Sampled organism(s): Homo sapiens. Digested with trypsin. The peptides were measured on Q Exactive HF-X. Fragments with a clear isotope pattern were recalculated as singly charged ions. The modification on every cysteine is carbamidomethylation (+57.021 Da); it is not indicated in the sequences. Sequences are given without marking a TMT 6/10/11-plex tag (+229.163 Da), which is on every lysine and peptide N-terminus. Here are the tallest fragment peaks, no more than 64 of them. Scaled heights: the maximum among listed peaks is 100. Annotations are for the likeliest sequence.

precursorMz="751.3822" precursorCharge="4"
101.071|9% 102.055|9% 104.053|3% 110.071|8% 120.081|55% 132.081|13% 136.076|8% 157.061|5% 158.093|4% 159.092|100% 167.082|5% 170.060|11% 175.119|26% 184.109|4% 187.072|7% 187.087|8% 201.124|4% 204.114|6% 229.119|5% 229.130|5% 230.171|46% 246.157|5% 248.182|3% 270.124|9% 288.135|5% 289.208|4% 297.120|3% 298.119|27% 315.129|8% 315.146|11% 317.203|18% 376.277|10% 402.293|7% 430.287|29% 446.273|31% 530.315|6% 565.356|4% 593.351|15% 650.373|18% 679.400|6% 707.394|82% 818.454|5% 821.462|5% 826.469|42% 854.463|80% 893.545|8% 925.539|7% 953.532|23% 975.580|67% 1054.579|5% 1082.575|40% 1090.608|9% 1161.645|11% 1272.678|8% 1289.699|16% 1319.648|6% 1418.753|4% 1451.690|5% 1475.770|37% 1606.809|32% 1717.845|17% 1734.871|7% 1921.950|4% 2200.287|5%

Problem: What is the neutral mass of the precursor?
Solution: Result 3001.500 Da; calc: (m/z − 1.00728) × 4.

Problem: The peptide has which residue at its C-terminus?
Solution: Arginine (R)

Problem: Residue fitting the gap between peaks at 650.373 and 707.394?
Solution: Observed 57.021, residue mass 57.021, matched to glycine (G).

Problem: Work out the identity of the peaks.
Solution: {"175.119": "y1", "246.157": "y2", "446.273": "y4", "975.580": "y7", "1090.608": "y8", "1161.645": "y9", "1289.699": "y10", "1418.753": "y11", "1475.770": "y12", "1606.809": "y13", "1734.871": "y14", "317.203": "b1", "430.287": "b2", "593.351": "b3", "650.373": "b4", "707.394": "b5", "854.463": "b6", "953.532": "b7", "1082.575": "b8", "158.093": "y1-NH3", "229.130": "y2-NH3", "1272.678": "y10-NH3", "1717.845": "y14-NH3", "289.208": "a1", "402.293": "a2", "565.356": "a3", "679.400": "a5", "826.469": "a6", "925.539": "a7", "1054.579": "a8", "187.072": "internal GE", "201.124": "internal SI", "229.119": "internal VE", "297.120": "internal GEQ-H2O", "315.129": "internal GEQ", "315.146": "internal WQ", "530.315": "internal DGK", "101.071": "Imm-Q", "102.055": "Imm-E", "104.053": "Imm-M", "120.081": "Imm-F", "136.076": "Imm-Y", "159.092": "Imm-W", "230.171": "whole tag"}

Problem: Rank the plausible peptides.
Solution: {"SLYGGFVEWQMGEQADGKDSIAR": "99%"}

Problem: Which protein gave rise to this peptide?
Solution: Diphosphomevalonate decarboxylase (MVD, P53602), residues 162 to 184.

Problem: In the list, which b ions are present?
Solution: b1, b2, b3, b4, b5, b6, b7 and b8.

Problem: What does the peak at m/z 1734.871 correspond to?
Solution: What appears at m/z 1734.871 is y14, namely the last 14 residues (QMGEQADGKDSIAR), charge 1+.

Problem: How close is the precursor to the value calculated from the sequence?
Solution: Calculated m/z: 751.3825; error: -0.4 ppm.